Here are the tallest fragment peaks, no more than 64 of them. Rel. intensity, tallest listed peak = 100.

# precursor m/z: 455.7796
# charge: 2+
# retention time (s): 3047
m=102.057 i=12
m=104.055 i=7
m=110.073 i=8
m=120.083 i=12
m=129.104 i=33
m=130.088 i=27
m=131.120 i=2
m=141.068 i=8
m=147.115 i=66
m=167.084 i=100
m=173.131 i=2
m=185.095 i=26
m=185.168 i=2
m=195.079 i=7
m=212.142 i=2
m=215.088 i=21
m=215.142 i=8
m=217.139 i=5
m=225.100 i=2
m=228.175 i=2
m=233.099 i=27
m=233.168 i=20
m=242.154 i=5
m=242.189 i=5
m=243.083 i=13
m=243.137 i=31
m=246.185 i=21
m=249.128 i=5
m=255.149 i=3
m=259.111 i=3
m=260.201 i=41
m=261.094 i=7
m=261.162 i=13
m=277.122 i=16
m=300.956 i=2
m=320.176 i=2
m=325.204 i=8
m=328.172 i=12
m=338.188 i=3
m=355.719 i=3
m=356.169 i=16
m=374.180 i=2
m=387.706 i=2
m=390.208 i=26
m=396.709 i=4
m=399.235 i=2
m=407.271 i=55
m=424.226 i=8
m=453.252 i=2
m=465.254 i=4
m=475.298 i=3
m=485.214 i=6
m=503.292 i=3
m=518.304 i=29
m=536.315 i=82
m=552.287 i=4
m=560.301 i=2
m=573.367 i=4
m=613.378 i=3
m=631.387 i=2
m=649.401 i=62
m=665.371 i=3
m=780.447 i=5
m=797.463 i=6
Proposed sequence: ISHLVDVK
Chance of being right: 0.98
Formula: C41H71N11O12
Calculated mass: 909.5284 Da
Mass error: +17.9 ppm
Intensity explained: 20%
Cleavage: one end was not made by the enzyme
Order taken from the database: L4-D6
Matched peaks: 147.115 is y1 +K | 246.185 is y2 +V | 573.367 is y5 +LVD | 355.719 is y6^2 +H | 797.463 is y7 +S | 399.235 is y7^2 | 338.188 is b3 +ISH | 665.371 is b6 +LVD | 129.104 is y1-H2O | 130.088 is y1-NH3 | 228.175 is y2-H2O | 320.176 is b3-H2O | 173.131 is a2 | 110.073 is immonium H

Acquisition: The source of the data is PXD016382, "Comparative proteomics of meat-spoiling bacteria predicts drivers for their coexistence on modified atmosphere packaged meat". Experimental condition: material: bacterial cells; medium: meat simulation medium; time: exponential growth phase. Digestion of the proteins employed trypsin. Spectra were acquired by HCD fragmentation; the instrument was Q Exactive HF-X.